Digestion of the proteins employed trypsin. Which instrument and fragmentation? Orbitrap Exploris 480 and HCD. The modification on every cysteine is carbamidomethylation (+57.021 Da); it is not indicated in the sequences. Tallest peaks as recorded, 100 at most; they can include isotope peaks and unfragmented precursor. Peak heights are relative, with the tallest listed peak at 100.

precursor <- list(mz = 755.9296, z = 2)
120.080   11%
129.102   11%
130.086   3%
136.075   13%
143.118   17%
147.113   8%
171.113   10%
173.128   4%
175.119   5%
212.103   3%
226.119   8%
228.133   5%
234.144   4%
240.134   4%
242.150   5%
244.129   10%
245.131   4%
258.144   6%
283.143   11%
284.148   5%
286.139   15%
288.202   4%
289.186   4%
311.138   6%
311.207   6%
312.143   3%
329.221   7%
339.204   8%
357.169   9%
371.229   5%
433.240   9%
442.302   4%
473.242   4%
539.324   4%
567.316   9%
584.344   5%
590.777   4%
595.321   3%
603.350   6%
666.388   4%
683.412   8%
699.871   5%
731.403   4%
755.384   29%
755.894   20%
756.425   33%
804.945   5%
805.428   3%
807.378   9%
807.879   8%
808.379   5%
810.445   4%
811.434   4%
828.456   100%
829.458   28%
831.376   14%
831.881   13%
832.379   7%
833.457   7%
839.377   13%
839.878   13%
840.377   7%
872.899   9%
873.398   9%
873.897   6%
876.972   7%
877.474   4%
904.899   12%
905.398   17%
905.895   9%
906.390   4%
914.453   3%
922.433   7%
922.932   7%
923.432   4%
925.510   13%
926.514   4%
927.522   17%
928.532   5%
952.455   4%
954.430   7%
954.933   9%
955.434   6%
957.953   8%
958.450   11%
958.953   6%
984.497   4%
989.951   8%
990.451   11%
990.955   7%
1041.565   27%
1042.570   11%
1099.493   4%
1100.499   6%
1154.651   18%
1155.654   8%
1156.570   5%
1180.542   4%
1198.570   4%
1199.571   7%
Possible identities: {"VGSILNVPQGIAQSK": "99%"}
Explained intensity: 38%
Bonds covered: 10 of 14
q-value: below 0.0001
Stretches of unproven order: V1-S3, G10-I11, A12-Q13
Annotated peaks:
y1	147.113
y2	234.144
y4	433.240
y6	603.350
y7	731.403
y8	828.456
y9	927.522
y10	1041.565
y11	1154.651
b3	244.129
b6	584.344
b7	683.412
y1-NH3	130.086
y8-H2O	810.445
y8-NH3	811.434
b3-H2O	226.119
b4-H2O	339.204
b6-NH3	567.316
b7-NH3	666.388
a2	129.102
int(GSI-H2O)	240.134
int(GIA)	242.150
int(GSI)	258.144
int(GSIL)	371.229
int(PQGIAQ)	595.321
b3 iso1	245.131
y8 iso1	829.458
y9 iso1	928.532
y10 iso1	1042.570
y11 iso1	1155.654